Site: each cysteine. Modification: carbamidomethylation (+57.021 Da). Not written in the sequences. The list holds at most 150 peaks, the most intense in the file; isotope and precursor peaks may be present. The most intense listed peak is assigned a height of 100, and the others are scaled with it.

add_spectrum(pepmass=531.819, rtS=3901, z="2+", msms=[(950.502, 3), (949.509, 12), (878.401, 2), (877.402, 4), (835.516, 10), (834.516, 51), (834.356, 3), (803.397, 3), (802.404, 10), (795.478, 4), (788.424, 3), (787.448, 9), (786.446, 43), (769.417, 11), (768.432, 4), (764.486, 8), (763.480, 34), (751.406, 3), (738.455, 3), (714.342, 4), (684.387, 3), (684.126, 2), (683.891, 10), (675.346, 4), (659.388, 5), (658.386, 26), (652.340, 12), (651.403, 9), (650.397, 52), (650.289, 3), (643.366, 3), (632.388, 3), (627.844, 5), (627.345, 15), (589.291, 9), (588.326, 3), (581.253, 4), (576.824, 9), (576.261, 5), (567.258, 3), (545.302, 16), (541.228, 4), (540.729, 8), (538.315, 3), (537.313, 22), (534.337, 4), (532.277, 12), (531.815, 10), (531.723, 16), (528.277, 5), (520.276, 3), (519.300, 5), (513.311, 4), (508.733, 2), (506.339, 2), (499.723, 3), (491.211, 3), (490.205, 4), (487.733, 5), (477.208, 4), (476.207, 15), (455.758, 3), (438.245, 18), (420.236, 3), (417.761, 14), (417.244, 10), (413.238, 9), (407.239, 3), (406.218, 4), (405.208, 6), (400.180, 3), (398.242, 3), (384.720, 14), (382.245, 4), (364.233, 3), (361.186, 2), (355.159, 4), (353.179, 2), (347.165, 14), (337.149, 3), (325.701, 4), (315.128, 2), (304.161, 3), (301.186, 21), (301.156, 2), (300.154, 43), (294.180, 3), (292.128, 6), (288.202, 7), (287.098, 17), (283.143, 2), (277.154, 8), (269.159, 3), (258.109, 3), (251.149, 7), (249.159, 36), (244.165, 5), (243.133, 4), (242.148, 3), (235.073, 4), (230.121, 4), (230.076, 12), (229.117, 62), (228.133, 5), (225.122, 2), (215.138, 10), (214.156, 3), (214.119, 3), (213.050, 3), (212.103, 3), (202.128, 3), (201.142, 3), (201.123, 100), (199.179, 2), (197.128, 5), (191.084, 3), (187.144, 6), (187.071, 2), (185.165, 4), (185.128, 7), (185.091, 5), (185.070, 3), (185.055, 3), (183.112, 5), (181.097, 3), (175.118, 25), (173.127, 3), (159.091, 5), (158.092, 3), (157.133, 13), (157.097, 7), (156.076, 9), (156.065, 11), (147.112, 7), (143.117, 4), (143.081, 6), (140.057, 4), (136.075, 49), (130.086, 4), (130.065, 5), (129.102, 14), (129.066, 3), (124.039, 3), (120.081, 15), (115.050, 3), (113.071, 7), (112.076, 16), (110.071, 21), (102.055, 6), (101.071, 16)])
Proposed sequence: DLAILVHGPK 0.99
Molecular formula: C49H83N13O13; Monoisotopic mass: 1061.6233 Da; Cleavages seen: 8 of 9; Precursor neutral mass: 1061.623 Da; Order taken from the database: D1-L2
Annotated peaks: immonium H 110.07 | y1-H2O 129.10 | y1-NH3 130.09 | y1 147.11 | a2 201.12 | a2 iso1 202.13 | b2 229.12 | b2 iso1 230.12 | y2 244.17 | y5 2+ 269.16 | b3 300.15 | b3 iso1 301.16 | y3 301.19 | y6 2+ 325.70 | y7 2+ 382.25 | int(LVHG) 407.24 | b4 413.24 | y8 2+ 417.76 | y4-H2O 420.24 | y4 438.25 | p 2+ 531.82 | y5 537.31 | y5 iso1 538.32 | y6 650.40 | y6 iso1 651.40 | y7 763.48 | y7 iso1 764.49 | y8 834.52 | y8 iso1 835.52

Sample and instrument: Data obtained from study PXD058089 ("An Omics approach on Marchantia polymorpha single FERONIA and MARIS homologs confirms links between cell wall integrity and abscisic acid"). Sample species: Marchantia polymorpha. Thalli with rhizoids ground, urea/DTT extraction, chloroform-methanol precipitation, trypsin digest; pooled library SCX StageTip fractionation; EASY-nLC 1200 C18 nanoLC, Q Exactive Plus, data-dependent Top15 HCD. Experimental condition: run type: fraction series; material: thallus with rhizoids; pooled conditions: Tak-1, Tak-2, Mpfer-1, Mpmri-1; extract: strong cation exchange fractionation; fraction: SCX fraction 8. Digestion protease: trypsin. Fragmentation: HCD; instrument: Q Exactive Plus.